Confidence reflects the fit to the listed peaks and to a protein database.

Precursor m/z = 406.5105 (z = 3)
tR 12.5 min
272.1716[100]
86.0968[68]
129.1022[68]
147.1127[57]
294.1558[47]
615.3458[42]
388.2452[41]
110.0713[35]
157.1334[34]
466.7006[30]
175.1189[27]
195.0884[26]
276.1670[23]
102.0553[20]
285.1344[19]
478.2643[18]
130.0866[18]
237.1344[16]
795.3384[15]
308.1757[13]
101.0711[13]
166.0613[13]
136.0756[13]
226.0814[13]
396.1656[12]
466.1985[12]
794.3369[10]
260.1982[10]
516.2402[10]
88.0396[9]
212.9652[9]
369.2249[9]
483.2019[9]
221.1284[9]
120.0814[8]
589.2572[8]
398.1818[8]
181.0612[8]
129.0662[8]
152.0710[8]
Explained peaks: 175.1189 is y1 +R; 272.1716 is y2 +P; 589.2572 is y5 +SDD; 285.1344 is b2 +HF; 396.1656 is b3-H2O; 483.2019 is b4-H2O; 88.0396 is Imm-D; 101.0711 is Imm-Q; 102.0553 is Imm-E; 110.0713 is Imm-H; 120.0814 is Imm-F
Proposed peptide: HFESQSDDPR - 0.90
Theoretical neutral mass: 1216.5109 Da; Precursor mass error: -1.0 ppm; Share of listed intensity explained: 28%; Backbone bonds with an ion: 4 of 9; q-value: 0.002; Protein match: Caspase-3 (CASP7, A0AAA9S706); Residues: 300-309

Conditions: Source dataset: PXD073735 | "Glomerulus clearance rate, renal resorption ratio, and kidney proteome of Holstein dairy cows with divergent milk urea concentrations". Sample species: Bos taurus. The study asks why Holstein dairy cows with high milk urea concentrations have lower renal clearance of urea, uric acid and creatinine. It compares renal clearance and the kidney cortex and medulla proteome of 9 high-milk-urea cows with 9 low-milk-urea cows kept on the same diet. Experimental condition: strain: German Holstein; material: kidney cortex and medulla; medium: total mixed ration, 15% crude protein. The enzyme used for digestion was trypsin. Instrument used: Q Exactive HF.